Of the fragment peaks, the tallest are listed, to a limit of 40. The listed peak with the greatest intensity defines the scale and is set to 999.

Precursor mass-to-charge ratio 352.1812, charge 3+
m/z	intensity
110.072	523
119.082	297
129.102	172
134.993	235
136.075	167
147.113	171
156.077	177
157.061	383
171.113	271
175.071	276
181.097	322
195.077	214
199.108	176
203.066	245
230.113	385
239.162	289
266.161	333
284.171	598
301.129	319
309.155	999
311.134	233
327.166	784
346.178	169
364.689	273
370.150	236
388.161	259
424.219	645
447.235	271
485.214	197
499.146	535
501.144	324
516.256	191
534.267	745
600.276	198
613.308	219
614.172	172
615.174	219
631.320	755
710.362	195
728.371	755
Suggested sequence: PTQPPSYHK
Estimated confidence: 0.99
Also possible: nothing close
Mods: none
Elemental formula: C48H71N13O14
Monoisotopic mass: 1053.5243 Da
Mass error: -2.4 ppm
Protein match: Golgi reassembly-stacking protein 1 (GORASP1, Q9BQQ3)
Position in protein: 203-211
Protein's organism: Homo sapiens
Precursor neutral mass: 1053.522 Da
Marked peaks: 147.11 [y1] | 284.17 [y2] | 447.24 [y3] | 534.27 [y4] | 631.32 [y5] | 728.37 [y6] | 364.69 [y6++] | 199.11 [b2] | 327.17 [b3] | 424.22 [b4] | 129.10 [y1-H2O] | 266.16 [y2-H2O] | 516.26 [y4-H2O] | 613.31 [y5-H2O] | 710.36 [y6-H2O] | 181.10 [b2-H2O] | 309.16 [b3-H2O] | 171.11 [a2] | 346.18 [p-H2O+++] | 230.11 [int(TQ)] | 301.13 [int(YH)] | 370.15 [int(SYH-H2O)] | 388.16 [int(SYH)] | 485.21 [int(PSYH)] | 110.07 [immonium H] | 136.08 [immonium Y]

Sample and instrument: The material is from Homo sapiens. The technique used to fragment the peptides was HCD.